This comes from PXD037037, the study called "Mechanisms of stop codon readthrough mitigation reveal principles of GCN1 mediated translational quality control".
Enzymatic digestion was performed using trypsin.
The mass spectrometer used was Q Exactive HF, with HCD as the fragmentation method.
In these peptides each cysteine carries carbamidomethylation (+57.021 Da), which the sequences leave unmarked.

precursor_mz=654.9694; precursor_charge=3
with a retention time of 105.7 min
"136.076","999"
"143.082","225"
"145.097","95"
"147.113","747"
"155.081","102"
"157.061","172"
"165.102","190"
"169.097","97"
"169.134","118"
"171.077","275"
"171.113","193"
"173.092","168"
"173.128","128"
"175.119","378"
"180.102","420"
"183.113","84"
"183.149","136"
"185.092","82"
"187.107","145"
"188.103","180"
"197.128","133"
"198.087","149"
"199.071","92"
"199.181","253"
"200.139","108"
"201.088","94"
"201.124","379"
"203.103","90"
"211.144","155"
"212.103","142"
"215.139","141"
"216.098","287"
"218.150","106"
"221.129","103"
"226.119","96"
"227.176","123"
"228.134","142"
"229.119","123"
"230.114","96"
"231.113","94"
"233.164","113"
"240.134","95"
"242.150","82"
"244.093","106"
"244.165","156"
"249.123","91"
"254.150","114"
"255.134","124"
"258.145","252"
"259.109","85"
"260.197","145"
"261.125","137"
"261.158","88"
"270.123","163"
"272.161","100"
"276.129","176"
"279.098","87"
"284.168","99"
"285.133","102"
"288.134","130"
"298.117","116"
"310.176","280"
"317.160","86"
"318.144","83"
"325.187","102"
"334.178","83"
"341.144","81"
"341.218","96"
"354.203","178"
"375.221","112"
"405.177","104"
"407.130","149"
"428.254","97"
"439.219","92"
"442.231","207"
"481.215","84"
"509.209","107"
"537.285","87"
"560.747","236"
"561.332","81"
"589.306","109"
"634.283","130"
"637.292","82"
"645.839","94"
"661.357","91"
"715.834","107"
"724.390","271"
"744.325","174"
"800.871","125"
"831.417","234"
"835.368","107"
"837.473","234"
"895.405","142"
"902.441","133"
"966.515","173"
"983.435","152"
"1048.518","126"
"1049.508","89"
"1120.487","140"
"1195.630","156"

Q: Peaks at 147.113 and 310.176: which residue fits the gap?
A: A difference of 163.063 is observed; it matches tyrosine (Y), residue mass 163.063.

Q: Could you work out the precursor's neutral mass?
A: A neutral mass of 1961.886 Da follows from (m/z − 1.00728) × 3.

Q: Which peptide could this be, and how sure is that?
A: NTFIGYFHDENSVEYK
Est. probability: 99%

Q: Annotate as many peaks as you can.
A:
147.113  y1
310.176  y2
439.219  y3
983.435  y8
1120.487  y9
560.747  y9++
634.283  y10++
744.325  y12++
800.871  y13++
216.098  b2
198.087  b2-H2O
199.071  b2-NH3
188.103  a2
334.178  int. IGY
136.076  Y immonium

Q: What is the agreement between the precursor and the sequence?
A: The error is +3.5 ppm, given a calculated m/z of 654.9671.

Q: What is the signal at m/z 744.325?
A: The peak at m/z 744.325 is y12++: the last 12 residues (GYFHDENSVEYK), charge 2+.

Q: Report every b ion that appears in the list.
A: b2.

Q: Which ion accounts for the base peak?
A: The peak at m/z 136.076 is Y immonium: the immonium ion of tyrosine.